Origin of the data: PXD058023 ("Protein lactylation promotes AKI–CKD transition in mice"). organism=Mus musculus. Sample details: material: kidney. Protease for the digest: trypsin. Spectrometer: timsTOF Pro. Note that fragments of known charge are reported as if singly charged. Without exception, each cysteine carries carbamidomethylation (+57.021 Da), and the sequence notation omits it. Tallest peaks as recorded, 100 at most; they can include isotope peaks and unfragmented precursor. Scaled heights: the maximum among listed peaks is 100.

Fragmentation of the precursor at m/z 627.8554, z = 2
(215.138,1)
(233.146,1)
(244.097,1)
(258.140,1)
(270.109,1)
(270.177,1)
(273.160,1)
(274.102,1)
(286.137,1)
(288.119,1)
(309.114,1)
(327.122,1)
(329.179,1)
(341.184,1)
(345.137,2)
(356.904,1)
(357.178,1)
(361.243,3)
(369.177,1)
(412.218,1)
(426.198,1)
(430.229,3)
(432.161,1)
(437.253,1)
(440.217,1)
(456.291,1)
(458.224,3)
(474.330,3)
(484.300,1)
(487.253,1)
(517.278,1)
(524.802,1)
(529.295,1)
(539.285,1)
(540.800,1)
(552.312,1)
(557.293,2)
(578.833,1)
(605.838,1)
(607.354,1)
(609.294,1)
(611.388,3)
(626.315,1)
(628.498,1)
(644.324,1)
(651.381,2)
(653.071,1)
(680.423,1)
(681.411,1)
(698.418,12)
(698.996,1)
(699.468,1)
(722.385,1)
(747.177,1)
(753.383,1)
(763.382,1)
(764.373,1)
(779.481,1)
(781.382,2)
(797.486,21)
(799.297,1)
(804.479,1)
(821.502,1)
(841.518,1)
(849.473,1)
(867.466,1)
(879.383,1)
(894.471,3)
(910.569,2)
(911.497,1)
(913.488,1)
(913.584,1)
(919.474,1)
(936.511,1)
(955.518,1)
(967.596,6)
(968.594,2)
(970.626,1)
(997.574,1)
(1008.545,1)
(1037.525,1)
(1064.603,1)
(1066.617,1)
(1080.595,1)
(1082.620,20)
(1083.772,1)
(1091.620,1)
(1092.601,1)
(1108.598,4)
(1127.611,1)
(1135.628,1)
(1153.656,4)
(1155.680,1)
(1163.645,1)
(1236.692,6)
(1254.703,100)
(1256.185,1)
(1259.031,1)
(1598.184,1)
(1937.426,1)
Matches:
- TADGIVSHLK[+86.0368]K 90%
PTMs: hydroxyisobutyrylation on K10; Bonds covered: 10 of 10; Precursor neutral mass: 1253.696 Da; Order not fixed by the main ion series: none
Fragment assignments: 270.11: b3-H2O | 286.14: int(DGI) | 288.12: b3 | 345.14: b4 | 357.18: int(ADGI) | 361.24: y2 | 430.23: a5 | 437.25: int(IVSH) | 440.22: b5-H2O | 458.22: b5 | 474.33: y3 | 484.30: y8++ | 529.30: a6 | 539.29: b6-H2O | 552.31: int(SHLK[+86.0368]) | 557.29: b6 | 611.39: y4 | 644.32: b7 | 698.42: y5 | 753.38: a8 | 779.48: y6-H2O | 781.38: b8 | 797.49: y6 | 894.47: b9 | 910.57: y7 | 967.60: y8 | 968.59: y8 isotope | 1064.60: y9-H2O | 1082.62: y9 | 1108.60: b10 | 1153.66: y10 | 1254.70: precursor